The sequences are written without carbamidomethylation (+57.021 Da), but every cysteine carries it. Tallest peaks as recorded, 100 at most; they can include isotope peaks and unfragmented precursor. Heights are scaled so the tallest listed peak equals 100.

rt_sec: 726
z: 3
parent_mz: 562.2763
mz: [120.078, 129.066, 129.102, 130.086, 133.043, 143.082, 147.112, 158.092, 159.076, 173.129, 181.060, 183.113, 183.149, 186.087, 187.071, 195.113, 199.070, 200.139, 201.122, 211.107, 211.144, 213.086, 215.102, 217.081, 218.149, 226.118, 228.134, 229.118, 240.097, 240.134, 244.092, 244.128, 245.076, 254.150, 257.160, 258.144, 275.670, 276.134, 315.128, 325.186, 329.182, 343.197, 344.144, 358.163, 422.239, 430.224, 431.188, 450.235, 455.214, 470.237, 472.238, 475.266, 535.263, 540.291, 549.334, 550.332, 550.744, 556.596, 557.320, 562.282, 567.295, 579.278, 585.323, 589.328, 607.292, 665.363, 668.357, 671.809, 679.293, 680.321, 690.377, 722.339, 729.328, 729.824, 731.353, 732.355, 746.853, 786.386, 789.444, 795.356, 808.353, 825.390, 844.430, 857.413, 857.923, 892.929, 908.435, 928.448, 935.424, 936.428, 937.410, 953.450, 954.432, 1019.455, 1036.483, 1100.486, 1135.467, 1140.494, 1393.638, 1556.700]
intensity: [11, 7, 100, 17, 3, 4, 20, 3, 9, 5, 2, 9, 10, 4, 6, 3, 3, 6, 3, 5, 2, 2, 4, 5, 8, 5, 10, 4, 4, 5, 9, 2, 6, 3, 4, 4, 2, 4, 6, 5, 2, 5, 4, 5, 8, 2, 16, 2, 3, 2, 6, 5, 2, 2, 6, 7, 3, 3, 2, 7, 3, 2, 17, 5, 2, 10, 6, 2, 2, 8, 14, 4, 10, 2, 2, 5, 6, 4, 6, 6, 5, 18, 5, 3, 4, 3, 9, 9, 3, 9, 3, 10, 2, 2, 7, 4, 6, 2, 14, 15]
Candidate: KVDELM[+15.9949]QCDKFQK
Reliability: 90%
Close rivals: none found
Modified residues: oxidation on M6
Matched intensity: 53%
Source protein: Transcription elongation factor Spt6 (SMACR_06525, A0A8S8ZCZ9)
Organism: Sordaria macrospora
Observed mass: 1683.807 Da
Peak labels: 120.078 Imm-F; 129.102 y1-18; 130.086 y1-17; 133.043 Imm-C(cam); 147.112 y1; 211.144 b2-17; 257.160 y2-18; 258.144 y2-17; 275.670 y4^2+; 325.186 b3-18; 343.197 b3; 344.144 internal-VDE; 358.163 b6-17^2+; 422.239 y3; 455.214 b4-17; 472.238 b4; 550.332 y4; 550.744 y8^2+; 556.596 prec-17^3+; 585.323 b5; 607.292 y9^2+; 665.363 y5; 668.357 b6-64; 671.809 y10^2+; 729.328 y11^2+; 729.824 y11^2+ iso1; 732.355 b6; 808.353 y6-17; 825.390 y6; 935.424 y7-18; 936.428 y7-17; 953.450 y7; 1036.483 y8-64; 1100.486 y8; 1135.467 b9; 1393.638 y11-64; 1556.700 y12
Likely also present: TNLDTEGM[+15.9949]VK, charge 2, m/z 562.27; its peaks: 329.182 b3; 450.235 y4; 579.278 y5; 795.356 y7; 908.435 y8

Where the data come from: Sampled organism(s): Sordaria macrospora. Sample conditions: strain: R19027 (wild type); genotype: wild type; genome: PRJNA391581; material: mycelium; time: 7 days; medium: BMM liquid medium; method: trypsin digestion, pH 8. The proteins were cleaved with trypsin.